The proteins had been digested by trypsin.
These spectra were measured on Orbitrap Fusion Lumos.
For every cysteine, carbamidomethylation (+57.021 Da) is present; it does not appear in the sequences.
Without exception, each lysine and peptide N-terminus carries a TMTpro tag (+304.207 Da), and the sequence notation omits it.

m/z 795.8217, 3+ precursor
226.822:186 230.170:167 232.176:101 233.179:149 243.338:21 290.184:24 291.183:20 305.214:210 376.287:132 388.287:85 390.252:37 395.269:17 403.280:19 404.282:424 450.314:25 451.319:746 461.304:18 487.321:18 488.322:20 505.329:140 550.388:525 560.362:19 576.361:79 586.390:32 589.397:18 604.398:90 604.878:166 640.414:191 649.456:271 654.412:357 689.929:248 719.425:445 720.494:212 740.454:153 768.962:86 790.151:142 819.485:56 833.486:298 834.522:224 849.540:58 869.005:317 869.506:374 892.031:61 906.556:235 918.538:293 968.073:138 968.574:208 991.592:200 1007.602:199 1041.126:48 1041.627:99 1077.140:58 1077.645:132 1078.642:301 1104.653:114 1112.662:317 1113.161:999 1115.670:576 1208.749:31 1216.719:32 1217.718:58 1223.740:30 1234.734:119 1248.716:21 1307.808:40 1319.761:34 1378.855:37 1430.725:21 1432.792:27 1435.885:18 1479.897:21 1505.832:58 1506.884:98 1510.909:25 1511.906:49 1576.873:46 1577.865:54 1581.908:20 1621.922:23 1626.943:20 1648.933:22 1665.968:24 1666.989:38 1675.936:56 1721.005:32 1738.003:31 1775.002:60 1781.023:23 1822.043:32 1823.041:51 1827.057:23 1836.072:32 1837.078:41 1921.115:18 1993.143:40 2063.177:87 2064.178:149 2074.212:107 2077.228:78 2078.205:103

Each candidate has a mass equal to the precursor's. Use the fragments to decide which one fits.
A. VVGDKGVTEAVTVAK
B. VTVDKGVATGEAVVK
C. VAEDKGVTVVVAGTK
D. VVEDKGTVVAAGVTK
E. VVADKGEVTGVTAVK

Answer: B

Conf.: confident
Ions assigned: 451.32 (y1); 550.39 (y2); 719.43 (b4); 404.28 (b1); 869.51 (b12²⁺ 13C); 654.41 (b7²⁺); 869.01 (b12²⁺); 1078.64 (y8); 833.49 (b11²⁺); 918.54 (b13²⁺); 649.46 (y3); 689.93 (b8²⁺); 906.56 (y6); 720.49 (y4); 305.21 (intact tag); 968.57 (b14²⁺ 13C); 991.59 (y14²⁺); 1007.60 (y7); 604.88 (b6²⁺); 740.45 (b9²⁺); 790.15 (precursor-NH3³⁺); 505.33 (b2); 968.07 (b14²⁺); 376.29 (a1); 1234.73 (y10); 604.40 (b3); 768.96 (b10²⁺); 576.36 (b5²⁺); 849.54 (y5); 1837.08 (b13 13C); 1307.81 (b7); 1378.86 (b8); 1836.07 (b13); 1216.72 (y10-H2O); 586.39 (b3-H2O); 1208.75 (b6); 1665.97 (b11); 1648.93 (b11-NH3); 1479.90 (b9); 487.32 (b2-H2O); 589.40 (int KGV)